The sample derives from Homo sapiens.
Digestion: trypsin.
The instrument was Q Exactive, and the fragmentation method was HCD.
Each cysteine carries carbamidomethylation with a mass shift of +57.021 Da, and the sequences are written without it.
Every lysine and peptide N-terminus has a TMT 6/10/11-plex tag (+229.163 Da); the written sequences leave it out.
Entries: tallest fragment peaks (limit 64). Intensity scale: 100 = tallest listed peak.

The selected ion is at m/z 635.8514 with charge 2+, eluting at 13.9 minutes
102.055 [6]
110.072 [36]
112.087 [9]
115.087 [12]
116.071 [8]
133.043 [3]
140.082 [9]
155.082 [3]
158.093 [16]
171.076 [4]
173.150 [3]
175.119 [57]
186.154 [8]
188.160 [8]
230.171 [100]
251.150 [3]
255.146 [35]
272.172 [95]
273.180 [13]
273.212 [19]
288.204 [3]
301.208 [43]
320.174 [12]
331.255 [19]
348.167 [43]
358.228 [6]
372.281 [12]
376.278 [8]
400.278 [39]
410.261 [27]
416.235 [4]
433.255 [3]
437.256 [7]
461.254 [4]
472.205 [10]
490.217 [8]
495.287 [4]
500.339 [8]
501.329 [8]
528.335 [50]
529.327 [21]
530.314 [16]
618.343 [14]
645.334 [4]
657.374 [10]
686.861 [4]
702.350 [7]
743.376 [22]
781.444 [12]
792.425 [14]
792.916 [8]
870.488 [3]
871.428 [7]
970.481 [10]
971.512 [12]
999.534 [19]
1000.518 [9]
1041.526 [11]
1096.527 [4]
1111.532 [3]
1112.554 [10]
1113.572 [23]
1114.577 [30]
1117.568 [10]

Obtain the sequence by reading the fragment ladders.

With a charge of 2+, the precursor at m/z 635.8514 amounts to 1269.688 Da as a neutral molecule.

y-ion series, C-terminus onward, starting at 19.018 (water plus a proton):
y1 175.119: +156.101 = R
y2 272.172: +97.053 = P
y(n) 743.376: +471.204 = an unread stretch
y(n) 871.428: +128.052 = Q
From the end of the y ladder to the whole peptide (MH+): 399.27 = possibly A + V, or G + L/I, after taking off the terminal +229.16 (order not shown)

In the b series, reading runs from the N-terminus and begins at a proton (1.007):
b1 301.208: +300.201 = A with the terminal +229.16
b2 400.278: +99.070 = V
b3 528.335: +128.057 = Q
b(n) 870.488: +342.153 = an unread stretch
b(n) 999.534: +129.046 = E
MH+ - H2O - last b ion: 253.15 = possibly P + R (order not shown)

These steps get as far as AVQ{342.153}EPR, leaving the gaps open.

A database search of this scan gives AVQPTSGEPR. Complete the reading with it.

342.153 = PTSG (calculated 342.154)
Whole peptide: calculated 1269.688 Da, measured 1269.688.

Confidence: almost certain
Peak annotations: 175.119: y1, 272.172: y2, 743.376: y7, 871.428: y8, 301.208: b1, 400.278: b2, 528.335: b3, 870.488: b7, 999.534: b8, 158.093: y1-NH3, 255.146: y2-NH3, 273.212: a1, 372.281: a2, 500.339: a3, 472.205: int(PTSGE), 102.055: Imm-E, 112.087: Imm-R-NH3, 230.171: tag ion